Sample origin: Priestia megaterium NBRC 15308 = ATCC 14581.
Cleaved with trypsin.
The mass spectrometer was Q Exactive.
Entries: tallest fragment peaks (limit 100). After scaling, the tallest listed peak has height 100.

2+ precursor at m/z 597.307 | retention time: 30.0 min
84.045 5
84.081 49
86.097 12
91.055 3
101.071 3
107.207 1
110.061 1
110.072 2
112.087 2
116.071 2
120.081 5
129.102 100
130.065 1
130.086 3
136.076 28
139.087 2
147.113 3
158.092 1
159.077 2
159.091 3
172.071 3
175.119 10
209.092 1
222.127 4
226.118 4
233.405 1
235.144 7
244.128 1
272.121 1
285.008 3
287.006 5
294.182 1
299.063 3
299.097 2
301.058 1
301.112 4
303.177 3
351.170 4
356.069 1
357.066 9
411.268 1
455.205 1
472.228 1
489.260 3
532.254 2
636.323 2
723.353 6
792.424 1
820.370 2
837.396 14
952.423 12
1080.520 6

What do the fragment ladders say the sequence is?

The precursor appears at m/z 597.307 with charge 2+; its neutral mass is 1192.599 Da.

y series, read from the C-terminus, beginning at water plus a proton (19.018):
y1 175.119: +156.101 = R
y2 303.177: +128.058 = Q
y3 489.260: +186.083 = W
y4 636.323: +147.063 = F
y5 723.353: +87.030 = S
y6 837.396: +114.043 = N
y7 952.423: +115.027 = D
y8 1080.520: +128.097 = K
Between the last y ion and the whole peptide (MH+): 113.09 = L/I

Match = LKDNSFWQR, mass (calc.) = 1192.599 Da. The ladders do not distinguish L from I.

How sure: 99%
Fragment matches: y(1) +R (175.12) | y(2) +Q (303.18) | y(3) +W (489.26) | y(4) +F (636.32) | y(5) +S (723.35) | y(6) +N (837.40) | y(7) +D (952.42) | y(8) +K (1080.52) | y(1)-NH3 (158.09) | y(3)-NH3 (472.23) | y(6)-NH3 (820.37) | y(8)-NH3 2+ (532.25) | imm. Q-NH3 (84.05) | imm. K-NH3 (84.08) | imm. L/I (86.10) | imm. Q (101.07) | imm. R-NH3 (112.09) | imm. F (120.08) | imm. W (159.09)